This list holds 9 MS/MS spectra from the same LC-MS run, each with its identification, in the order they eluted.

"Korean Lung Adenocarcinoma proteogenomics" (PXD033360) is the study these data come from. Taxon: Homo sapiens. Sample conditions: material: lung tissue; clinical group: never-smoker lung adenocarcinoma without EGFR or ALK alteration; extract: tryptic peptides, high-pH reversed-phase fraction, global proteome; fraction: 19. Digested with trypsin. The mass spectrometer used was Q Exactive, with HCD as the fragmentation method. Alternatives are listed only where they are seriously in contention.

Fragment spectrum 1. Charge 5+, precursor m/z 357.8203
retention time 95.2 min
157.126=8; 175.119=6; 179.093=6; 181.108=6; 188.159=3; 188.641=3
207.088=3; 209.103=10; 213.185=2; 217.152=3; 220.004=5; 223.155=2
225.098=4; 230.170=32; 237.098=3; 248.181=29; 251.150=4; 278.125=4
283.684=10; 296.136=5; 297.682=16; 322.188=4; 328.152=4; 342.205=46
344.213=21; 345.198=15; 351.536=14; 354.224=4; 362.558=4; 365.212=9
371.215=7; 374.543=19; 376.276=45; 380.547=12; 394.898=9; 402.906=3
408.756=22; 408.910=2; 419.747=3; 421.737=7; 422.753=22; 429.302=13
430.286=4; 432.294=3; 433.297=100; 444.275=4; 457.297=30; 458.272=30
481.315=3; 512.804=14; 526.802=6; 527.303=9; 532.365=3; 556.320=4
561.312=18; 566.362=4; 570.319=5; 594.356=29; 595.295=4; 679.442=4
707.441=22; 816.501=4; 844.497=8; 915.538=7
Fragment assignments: {"376.276": "y1", "188.641": "y1(2+)", "433.297": "y2", "217.152": "y2(2+)", "532.365": "y3", "344.213": "b1", "457.297": "b2", "594.356": "b3", "297.682": "b3(2+)", "707.441": "b4", "354.224": "b4(2+)", "844.497": "b5", "422.753": "b5(2+)", "915.538": "b6", "458.272": "b6(2+)", "526.802": "b7(2+)", "351.536": "b7(3+)", "570.319": "b8(2+)", "380.547": "b8(3+)", "561.312": "b8-H2O(2+)", "429.302": "a2", "566.362": "a3", "679.442": "a4", "816.501": "a5", "181.108": "internal HA-CO", "207.088": "internal HS-H2O", "209.103": "internal HA", "223.155": "internal IH-CO", "225.098": "internal HS", "251.150": "internal IH", "278.125": "internal AHS-H2O", "296.136": "internal AHS", "322.188": "internal LHA", "230.170": "intact tag", "527.303": "b7(2+) isotope"}
Top candidate: (tmt)-NIHLHAHSLVGK(tmt) picked at isotope +1
Confidence: 0.99
Modifications: a TMT 6/10/11-plex tag on the N-terminus and a TMT 6/10/11-plex tag on K12 | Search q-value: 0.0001 | From protein: Nuclear factor NF-kappa-B p105 subunit (NFKB1, P19838) | Residues: 105-116 | Species: Homo sapiens

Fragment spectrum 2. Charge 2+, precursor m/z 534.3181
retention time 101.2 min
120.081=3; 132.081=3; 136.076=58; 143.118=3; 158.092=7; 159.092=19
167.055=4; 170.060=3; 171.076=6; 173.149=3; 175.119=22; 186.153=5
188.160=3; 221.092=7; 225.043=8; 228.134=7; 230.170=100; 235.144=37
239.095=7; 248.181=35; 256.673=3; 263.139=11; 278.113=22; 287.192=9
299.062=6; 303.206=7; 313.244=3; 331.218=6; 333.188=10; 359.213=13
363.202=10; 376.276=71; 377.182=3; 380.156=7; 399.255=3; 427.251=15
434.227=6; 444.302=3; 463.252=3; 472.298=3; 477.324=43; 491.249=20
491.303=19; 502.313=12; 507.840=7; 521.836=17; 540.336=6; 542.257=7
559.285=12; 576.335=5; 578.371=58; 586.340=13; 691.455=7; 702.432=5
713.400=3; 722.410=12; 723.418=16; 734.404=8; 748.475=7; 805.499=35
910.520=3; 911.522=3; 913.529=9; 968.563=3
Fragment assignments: {"376.276": "y1", "477.324": "y2", "578.371": "y3", "691.455": "y4", "748.475": "y5", "805.499": "y6", "968.563": "y7", "263.139": "b2", "377.182": "b4", "235.144": "a2", "228.134": "internal GGL", "278.113": "internal YGG", "136.076": "imm. Y", "230.170": "intact tag"}
Top candidate: VYGGLTTK(tmt)
Confidence: 0.99
Modifications: a TMT 6/10/11-plex tag on K8 | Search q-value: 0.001 | From protein: Programmed cell death 6-interacting protein (PDCD6IP, Q8WUM4) | Residues: 607-614 | Species: Homo sapiens

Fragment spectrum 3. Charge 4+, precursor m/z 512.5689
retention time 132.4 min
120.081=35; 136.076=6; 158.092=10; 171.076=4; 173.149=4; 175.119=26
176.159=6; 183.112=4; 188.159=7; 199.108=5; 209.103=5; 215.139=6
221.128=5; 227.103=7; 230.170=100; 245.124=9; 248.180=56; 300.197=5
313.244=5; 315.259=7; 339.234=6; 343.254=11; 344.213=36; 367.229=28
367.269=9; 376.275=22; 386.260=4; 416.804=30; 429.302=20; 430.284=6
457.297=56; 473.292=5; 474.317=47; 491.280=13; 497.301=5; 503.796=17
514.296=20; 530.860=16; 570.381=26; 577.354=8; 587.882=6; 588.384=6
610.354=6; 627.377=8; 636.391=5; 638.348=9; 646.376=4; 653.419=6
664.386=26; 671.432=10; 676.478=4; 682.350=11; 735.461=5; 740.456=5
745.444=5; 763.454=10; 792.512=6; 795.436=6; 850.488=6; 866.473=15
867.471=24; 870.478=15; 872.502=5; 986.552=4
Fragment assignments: {"376.275": "y1", "367.269": "y2(2+)", "416.804": "y3(2+)", "474.317": "y4(2+)", "530.860": "y5(2+)", "587.882": "y6(2+)", "344.213": "b1", "457.297": "b2", "570.381": "b3", "671.432": "b4", "872.502": "b6", "986.552": "b7", "636.391": "y7-NH3(2+)", "653.419": "b4-H2O", "740.456": "b5-H2O", "429.302": "a2", "230.170": "intact tag", "588.384": "y6(2+) isotope"}
Top candidate: (tmt)-NILTSNNIDVK(tmt)K(tmt) picked at isotope +1
Confidence: 0.99
Modifications: a TMT 6/10/11-plex tag on the N-terminus, a TMT 6/10/11-plex tag on K11 and a TMT 6/10/11-plex tag on K12 | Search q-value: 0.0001 | From protein: Apolipoprotein D (APOD, P05090) | Residues: 165-176 | Species: Homo sapiens

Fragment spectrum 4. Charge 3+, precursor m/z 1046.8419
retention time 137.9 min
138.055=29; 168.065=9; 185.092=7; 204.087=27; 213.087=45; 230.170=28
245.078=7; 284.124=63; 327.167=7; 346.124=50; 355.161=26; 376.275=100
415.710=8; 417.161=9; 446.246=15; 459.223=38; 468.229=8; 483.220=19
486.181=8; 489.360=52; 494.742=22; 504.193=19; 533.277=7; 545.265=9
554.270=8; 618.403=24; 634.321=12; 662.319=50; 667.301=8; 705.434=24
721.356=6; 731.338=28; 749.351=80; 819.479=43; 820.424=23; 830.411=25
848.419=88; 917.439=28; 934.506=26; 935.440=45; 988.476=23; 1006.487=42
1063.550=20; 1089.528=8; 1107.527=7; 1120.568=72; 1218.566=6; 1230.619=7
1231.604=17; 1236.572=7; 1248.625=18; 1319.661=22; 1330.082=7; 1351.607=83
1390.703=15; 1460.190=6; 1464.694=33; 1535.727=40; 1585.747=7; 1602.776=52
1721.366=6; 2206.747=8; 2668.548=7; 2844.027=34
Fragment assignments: {"376.275": "y1", "489.360": "y2", "618.403": "y3", "705.434": "y4", "819.479": "y5", "934.506": "y6", "1063.550": "y7", "1120.568": "y8", "1248.625": "y9", "1319.661": "y10", "1390.703": "y11", "1602.776": "y13", "446.246": "b2", "533.277": "b3", "662.319": "b4", "749.351": "b5", "848.419": "b6", "1006.487": "b8", "1107.527": "b9", "1236.572": "b10", "1351.607": "b11", "1464.694": "b12", "1535.727": "b13", "1230.619": "y9-H2O", "1231.604": "y9-NH3", "1585.747": "y13-NH3", "731.338": "b5-H2O", "830.411": "b6-H2O", "917.439": "b7-H2O", "988.476": "b8-H2O", "1089.528": "b9-H2O", "1218.566": "b10-H2O", "634.321": "a4", "721.356": "a5", "820.424": "a6", "185.092": "internal PD-CO", "213.087": "internal PD", "245.078": "internal ED", "284.124": "internal APD", "346.124": "internal ESE", "355.161": "internal APDA", "417.161": "internal ATED", "483.220": "internal PDAAQ", "230.170": "intact tag"}
Top candidate: (tmt)-SESESVSATEDLAPDAAQGEDNSEIK(tmt) picked at isotope +1
Confidence: 0.99
Modifications: a TMT 6/10/11-plex tag on the N-terminus and a TMT 6/10/11-plex tag on K26 | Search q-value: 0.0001 | From protein: Bridging integrator 2 (BIN2, Q9UBW5) | Residues: 288-313 | Species: Homo sapiens

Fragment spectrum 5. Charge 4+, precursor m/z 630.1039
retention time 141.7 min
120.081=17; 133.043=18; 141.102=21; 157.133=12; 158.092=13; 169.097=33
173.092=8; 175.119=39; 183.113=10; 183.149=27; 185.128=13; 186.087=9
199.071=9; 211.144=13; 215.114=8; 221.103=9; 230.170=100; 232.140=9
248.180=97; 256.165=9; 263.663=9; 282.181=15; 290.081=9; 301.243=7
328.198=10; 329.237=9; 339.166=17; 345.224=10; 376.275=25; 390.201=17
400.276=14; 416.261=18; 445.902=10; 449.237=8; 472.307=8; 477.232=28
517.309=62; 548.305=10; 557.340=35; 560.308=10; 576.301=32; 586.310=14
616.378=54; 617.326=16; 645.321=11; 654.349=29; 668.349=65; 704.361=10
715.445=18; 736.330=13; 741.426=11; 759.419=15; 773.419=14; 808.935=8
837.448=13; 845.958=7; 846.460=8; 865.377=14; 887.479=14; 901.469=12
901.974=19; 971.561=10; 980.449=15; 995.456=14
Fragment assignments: {"175.119": "y1", "232.140": "y2", "345.224": "y3", "416.261": "y4", "517.309": "y5", "616.378": "y6", "715.445": "y7", "971.561": "y10", "400.276": "b2", "560.308": "b3", "617.326": "b4", "704.361": "b5", "668.349": "b8(2+)", "773.419": "b10(2+)", "808.935": "b11(2+)", "837.448": "b12(2+)", "901.469": "b13(2+)", "158.092": "y1-NH3", "215.114": "y2-NH3", "328.198": "y3-NH3", "282.181": "internal PIA", "133.043": "imm. C(cam)", "230.170": "intact tag", "901.974": "b13(2+) isotope"}
Top candidate: (tmt)-GLC(cam)GSC(cam)NK(tmt)PIAGQVVTALGR picked at isotope +1
Confidence: 0.99
Modifications: a TMT 6/10/11-plex tag on the N-terminus, carbamidomethylation on C3, carbamidomethylation on C6 and a TMT 6/10/11-plex tag on K8 | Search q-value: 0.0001 | From protein: Transforming growth factor beta-1-induced transcript 1 protein (TGFB1I1, O43294) | Residues: 226-245 | Species: Homo sapiens

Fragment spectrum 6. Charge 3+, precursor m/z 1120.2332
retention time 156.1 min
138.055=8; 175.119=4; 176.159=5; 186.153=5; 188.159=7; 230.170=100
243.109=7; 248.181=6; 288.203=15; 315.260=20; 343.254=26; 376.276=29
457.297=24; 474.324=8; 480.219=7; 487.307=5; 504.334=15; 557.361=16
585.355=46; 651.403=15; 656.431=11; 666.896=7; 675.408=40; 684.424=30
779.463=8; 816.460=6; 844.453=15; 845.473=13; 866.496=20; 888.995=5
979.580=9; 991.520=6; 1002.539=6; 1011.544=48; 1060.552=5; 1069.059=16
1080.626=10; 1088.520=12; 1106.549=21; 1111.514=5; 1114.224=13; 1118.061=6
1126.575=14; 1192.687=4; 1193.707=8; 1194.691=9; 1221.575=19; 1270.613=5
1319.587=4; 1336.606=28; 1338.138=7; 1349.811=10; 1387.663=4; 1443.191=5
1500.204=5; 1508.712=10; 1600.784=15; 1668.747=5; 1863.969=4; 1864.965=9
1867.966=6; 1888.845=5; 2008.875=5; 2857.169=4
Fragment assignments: {"376.276": "y1", "504.334": "y2", "651.403": "y3", "779.463": "y4", "866.496": "y5", "979.580": "y6", "1080.626": "y7", "1193.707": "y8", "1349.811": "y9", "675.408": "y9(2+)", "845.473": "y12(2+)", "888.995": "y13(2+)", "1011.544": "y16(2+)", "1069.059": "y17(2+)", "1126.575": "y18(2+)", "343.254": "b1", "457.297": "b2", "585.355": "b3", "684.424": "b4", "844.453": "b5", "991.520": "b6", "1106.549": "b7", "1221.575": "b8", "1336.606": "b9", "1668.747": "b13", "2008.875": "b16", "487.307": "y2-NH3", "666.896": "y9-NH3(2+)", "1002.539": "y16-H2O(2+)", "1060.552": "y17-NH3(2+)", "1118.061": "y18-NH3(2+)", "1319.587": "b9-NH3", "315.260": "a1", "557.361": "a3", "656.431": "a4", "816.460": "a5", "1114.224": "p-NH3(3+)", "243.109": "internal NQ", "230.170": "intact tag"}
Top candidate: (tmt)-LNQVC(cam)FDDDGTSSPQDRLTLSQFQK(tmt) picked at isotope +1
Confidence: 0.99
Modifications: a TMT 6/10/11-plex tag on the N-terminus, carbamidomethylation on C5 and a TMT 6/10/11-plex tag on K25 | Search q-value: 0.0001 | From protein: Nuclear pore complex protein Nup93 (NUP93, Q8N1F7) | Residues: 418-442 | Species: Homo sapiens

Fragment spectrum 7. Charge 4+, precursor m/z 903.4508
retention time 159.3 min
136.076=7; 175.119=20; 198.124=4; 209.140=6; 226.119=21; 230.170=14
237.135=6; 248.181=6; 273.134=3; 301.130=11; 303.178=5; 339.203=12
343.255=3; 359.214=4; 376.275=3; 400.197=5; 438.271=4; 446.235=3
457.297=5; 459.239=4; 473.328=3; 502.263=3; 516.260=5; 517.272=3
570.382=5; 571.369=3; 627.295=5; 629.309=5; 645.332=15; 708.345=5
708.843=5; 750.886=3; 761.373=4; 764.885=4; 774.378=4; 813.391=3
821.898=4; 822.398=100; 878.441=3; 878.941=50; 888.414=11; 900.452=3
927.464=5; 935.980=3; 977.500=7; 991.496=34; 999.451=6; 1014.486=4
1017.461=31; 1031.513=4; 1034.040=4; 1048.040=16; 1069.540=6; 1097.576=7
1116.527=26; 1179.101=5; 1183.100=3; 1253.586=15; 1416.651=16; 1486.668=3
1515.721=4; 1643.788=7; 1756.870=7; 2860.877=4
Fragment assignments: {"175.119": "y1", "446.235": "y4", "517.272": "y5", "645.332": "y7", "774.378": "y8", "888.414": "y9", "1017.461": "y10", "1116.527": "y11", "1253.586": "y12", "627.295": "y12(2+)", "1416.651": "y13", "1515.721": "y14", "359.214": "b1", "761.373": "b4", "459.239": "b5(2+)", "1031.513": "b6", "516.260": "b6(2+)", "629.309": "b8(2+)", "708.345": "b10(2+)", "764.885": "b11(2+)", "1643.788": "b12", "822.398": "b12(2+)", "1756.870": "b13", "878.941": "b13(2+)", "927.464": "b14(2+)", "991.496": "b15(2+)", "1048.040": "b16(2+)", "1097.576": "b17(2+)", "1179.101": "b18(2+)", "999.451": "y10-H2O", "900.452": "b5-NH3", "1014.486": "b6-NH3", "813.391": "b12-H2O(2+)", "198.124": "internal PQ-CO", "209.140": "internal HV-CO", "226.119": "internal PQ", "237.135": "internal HV", "273.134": "internal YH-CO", "301.130": "internal YH", "339.203": "internal LPQ", "400.197": "internal ERN", "438.271": "internal PQLV", "136.076": "imm. Y", "230.170": "intact tag", "708.843": "b10(2+) isotope"}
Top candidate: (tmt)-EC(cam)LERNPETGLDLPQLVYHVENEGAAGVDR picked at isotope +1
Confidence: 0.99
Modifications: a TMT 6/10/11-plex tag on the N-terminus and carbamidomethylation on C2 | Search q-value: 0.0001 | From protein: Inositol polyphosphate 1-phosphatase (INPP1, P49441) | Residues: 336-365 | Species: Homo sapiens

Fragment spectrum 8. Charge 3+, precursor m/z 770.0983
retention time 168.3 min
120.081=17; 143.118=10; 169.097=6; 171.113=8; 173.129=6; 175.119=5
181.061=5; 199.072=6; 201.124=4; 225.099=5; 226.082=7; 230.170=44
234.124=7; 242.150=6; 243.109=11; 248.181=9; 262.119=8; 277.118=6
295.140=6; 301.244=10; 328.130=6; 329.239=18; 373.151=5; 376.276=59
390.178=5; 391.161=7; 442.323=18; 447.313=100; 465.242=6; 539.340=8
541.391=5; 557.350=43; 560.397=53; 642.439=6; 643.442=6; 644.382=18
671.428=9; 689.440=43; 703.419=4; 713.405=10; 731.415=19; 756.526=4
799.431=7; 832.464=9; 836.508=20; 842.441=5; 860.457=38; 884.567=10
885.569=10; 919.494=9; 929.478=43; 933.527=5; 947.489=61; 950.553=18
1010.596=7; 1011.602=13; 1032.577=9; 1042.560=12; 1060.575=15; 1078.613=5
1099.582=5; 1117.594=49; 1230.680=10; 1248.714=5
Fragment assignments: {"376.276": "y1", "447.313": "y2", "560.397": "y3", "689.440": "y4", "836.508": "y5", "950.553": "y6", "1078.613": "y7", "1248.714": "y9", "329.239": "b1", "442.323": "b2", "557.350": "b3", "644.382": "b4", "731.415": "b5", "860.457": "b6", "947.489": "b7", "1060.575": "b8", "1117.594": "b9", "1230.680": "b10", "671.428": "y4-H2O", "933.527": "y6-NH3", "539.340": "b3-H2O", "713.405": "b5-H2O", "842.441": "b6-H2O", "929.478": "b7-H2O", "1042.560": "b8-H2O", "1099.582": "b9-H2O", "301.244": "a1", "703.419": "a5", "832.464": "a6", "919.494": "a7", "1032.577": "a8", "143.118": "internal IG-CO", "171.113": "internal IG", "173.129": "internal SI-CO", "201.124": "internal SI", "234.124": "internal NF-CO", "242.150": "internal LQ", "243.109": "internal QN", "262.119": "internal NF", "277.118": "internal FE", "373.151": "internal NFE-H2O", "390.178": "internal QNF", "391.161": "internal NFE", "120.081": "imm. F", "230.170": "intact tag"}
Top candidate: (tmt)-VLDSSESIGLQNFEIAK(tmt)
Confidence: 0.99
Modifications: a TMT 6/10/11-plex tag on the N-terminus and a TMT 6/10/11-plex tag on K17 | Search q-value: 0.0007 | From protein: Collagen alpha-1(VI) chain (COL6A1, P12109) | Residues: 619-635 | Species: Homo sapiens | Termini: one end was not made by the enzyme

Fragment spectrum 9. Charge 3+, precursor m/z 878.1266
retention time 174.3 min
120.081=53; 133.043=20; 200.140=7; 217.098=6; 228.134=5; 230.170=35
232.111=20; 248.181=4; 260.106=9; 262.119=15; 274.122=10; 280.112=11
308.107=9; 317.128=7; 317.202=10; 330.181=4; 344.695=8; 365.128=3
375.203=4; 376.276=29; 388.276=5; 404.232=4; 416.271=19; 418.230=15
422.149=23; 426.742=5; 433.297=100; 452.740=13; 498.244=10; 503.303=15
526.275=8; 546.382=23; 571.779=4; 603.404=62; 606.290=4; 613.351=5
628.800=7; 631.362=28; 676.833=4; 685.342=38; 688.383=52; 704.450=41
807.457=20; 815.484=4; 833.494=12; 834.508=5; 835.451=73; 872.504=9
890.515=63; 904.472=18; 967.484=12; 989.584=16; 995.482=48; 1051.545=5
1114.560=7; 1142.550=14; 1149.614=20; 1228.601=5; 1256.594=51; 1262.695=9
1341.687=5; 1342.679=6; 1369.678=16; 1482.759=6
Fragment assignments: {"376.276": "y1", "433.297": "y2", "546.382": "y3", "603.404": "y4", "704.450": "y5", "833.494": "y6", "890.515": "y7", "989.584": "y8", "1149.614": "y9", "1262.695": "y10", "317.202": "b1", "416.271": "b2", "503.303": "b3", "631.362": "b4", "688.383": "b5", "835.451": "b6", "995.482": "b7", "1142.550": "b8", "1256.594": "b9", "1369.678": "b10", "1482.759": "b11", "815.484": "y6-H2O", "872.504": "y7-H2O", "613.351": "b4-H2O", "388.276": "a2", "807.457": "a6", "967.484": "a7", "1114.560": "a8", "1228.601": "a9", "1341.687": "a10", "200.140": "internal NI-CO", "228.134": "internal NI", "232.111": "internal C(cam)V-CO", "260.106": "internal C(cam)V", "262.119": "internal FN", "274.122": "internal LC(cam)", "280.112": "internal FC(cam)-CO", "308.107": "internal FC(cam)", "317.128": "internal C(cam)VG", "365.128": "internal GFC(cam)", "375.203": "internal FNI", "422.149": "internal C(cam)FN", "120.081": "imm. F", "133.043": "imm. C(cam)", "230.170": "intact tag", "1342.679": "a10 isotope"}
Top candidate: (tmt)-SVSQGFC(cam)FNILC(cam)VGETGLGK(tmt) picked at isotope +1
Confidence: 0.99
Modifications: a TMT 6/10/11-plex tag on the N-terminus, carbamidomethylation on C7, carbamidomethylation on C12 and a TMT 6/10/11-plex tag on K20 | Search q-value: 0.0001 | From protein: Septin-6 (SEPTIN6, Q14141) | Residues: 36-55 | Species: Homo sapiens